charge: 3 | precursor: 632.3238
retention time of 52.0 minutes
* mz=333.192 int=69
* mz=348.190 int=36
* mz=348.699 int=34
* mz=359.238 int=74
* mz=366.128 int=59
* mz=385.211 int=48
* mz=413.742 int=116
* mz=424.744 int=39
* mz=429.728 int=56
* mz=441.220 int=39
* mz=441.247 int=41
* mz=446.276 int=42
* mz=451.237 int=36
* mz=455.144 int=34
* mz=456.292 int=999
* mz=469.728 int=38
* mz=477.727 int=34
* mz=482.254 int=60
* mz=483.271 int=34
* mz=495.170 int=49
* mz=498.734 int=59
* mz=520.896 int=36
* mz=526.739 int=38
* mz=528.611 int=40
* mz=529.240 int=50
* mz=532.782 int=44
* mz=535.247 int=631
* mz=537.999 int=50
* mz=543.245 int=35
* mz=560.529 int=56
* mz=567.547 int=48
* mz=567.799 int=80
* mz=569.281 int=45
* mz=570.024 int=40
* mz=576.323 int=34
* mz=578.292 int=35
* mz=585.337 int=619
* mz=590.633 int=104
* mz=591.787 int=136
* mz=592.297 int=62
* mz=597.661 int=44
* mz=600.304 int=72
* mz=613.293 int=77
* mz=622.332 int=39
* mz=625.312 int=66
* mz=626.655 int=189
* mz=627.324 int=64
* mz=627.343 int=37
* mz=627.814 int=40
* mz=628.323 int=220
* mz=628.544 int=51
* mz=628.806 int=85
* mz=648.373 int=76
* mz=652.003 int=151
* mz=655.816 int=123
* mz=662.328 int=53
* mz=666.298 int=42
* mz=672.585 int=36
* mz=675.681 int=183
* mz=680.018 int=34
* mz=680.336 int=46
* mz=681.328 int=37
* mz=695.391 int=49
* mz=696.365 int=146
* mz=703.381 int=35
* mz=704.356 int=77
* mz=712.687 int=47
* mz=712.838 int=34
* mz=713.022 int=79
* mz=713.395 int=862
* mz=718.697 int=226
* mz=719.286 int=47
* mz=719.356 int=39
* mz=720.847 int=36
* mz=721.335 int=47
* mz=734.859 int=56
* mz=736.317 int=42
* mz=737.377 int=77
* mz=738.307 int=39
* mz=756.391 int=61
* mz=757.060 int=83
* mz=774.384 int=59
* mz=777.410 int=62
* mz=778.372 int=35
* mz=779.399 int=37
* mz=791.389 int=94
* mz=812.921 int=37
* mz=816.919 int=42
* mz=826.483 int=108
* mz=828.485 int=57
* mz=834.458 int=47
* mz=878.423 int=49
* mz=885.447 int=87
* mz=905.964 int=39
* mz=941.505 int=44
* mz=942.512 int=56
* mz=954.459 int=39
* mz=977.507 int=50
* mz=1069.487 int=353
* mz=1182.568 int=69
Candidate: FK[+57.0215]LEESYDLQEPLAR - low, 40%; [+57.0215]-FKLEESYDLQEPLAR - very low, 25%
The doubt is over which residue is modified.
Observed mass: 1893.950 Da
Identified fragments for the first candidate: b2 = 333.192, y6-H2O++ = 348.190, y3 = 359.238, int. SYD = 366.128, y7++ = 413.742, b3 = 446.276, y4 = 456.292, b7++ = 477.727, int. ESYD = 495.170, b8-NH3++ = 526.739, b8++ = 535.247, y5 = 585.337, b9++ = 591.787, parent-NH3+++ = 626.655, b10++ = 655.816, y6-H2O = 695.391, y6-NH3 = 696.365, b5 = 704.356, y6 = 713.395, b6 = 791.389, y7 = 826.483, y8 = 941.505, b7 = 954.459, b8 = 1069.487, b9 = 1182.568

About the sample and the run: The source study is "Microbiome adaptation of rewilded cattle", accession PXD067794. Sample: Bos taurus. Microbial cells washed off faeces with tert-butanol/Tween buffer, bead-beaten in SDS lysis buffer, cleaned by SDS-PAGE, in-gel trypsin digestion; nano-LC-MS/MS on a timsTOF Pro. Enzyme used for proteolysis: trypsin. MS/MS acquired on timsTOF Pro.